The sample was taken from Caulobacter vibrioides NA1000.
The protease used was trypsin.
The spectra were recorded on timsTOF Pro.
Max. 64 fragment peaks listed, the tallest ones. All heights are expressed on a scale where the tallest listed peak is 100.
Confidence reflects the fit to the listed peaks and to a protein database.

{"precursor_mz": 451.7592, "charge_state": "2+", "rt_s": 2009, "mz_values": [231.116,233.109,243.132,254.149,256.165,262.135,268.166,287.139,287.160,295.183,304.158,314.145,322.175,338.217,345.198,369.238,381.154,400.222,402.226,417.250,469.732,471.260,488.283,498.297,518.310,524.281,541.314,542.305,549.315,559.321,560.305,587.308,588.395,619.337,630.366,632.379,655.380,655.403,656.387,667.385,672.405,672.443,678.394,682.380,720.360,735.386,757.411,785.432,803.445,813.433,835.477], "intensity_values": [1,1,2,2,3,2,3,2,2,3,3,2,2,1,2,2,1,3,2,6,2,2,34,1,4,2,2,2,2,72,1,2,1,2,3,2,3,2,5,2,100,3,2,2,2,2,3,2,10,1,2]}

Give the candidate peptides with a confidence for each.
VMLAALER 99%

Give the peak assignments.
y3 +LER 417.250, y4 +A 488.283, y5 +A 559.321, y6 +L 672.405, y7 +M 803.445, y7 2+ 402.226, b2 +VM 231.116, y2-NH3 287.139, y3-NH3 400.222, y4-NH3 471.260, y5-H2O 541.314, y6-NH3 655.380, y7-H2O 785.432, LE internal 243.132, LAA internal 256.165

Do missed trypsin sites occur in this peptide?
No missed cleavages.

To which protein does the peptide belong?
Aminotransferase class I family protein (CCNA_02244, A0A0H3C9C3), residues 331 to 338.

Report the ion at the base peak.
That's y6 at m/z 672.405, in other words the last 6 residues (LAALER), charge 1+.

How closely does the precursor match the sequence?
m/z (calc) = 451.7600; error = -1.9 ppm.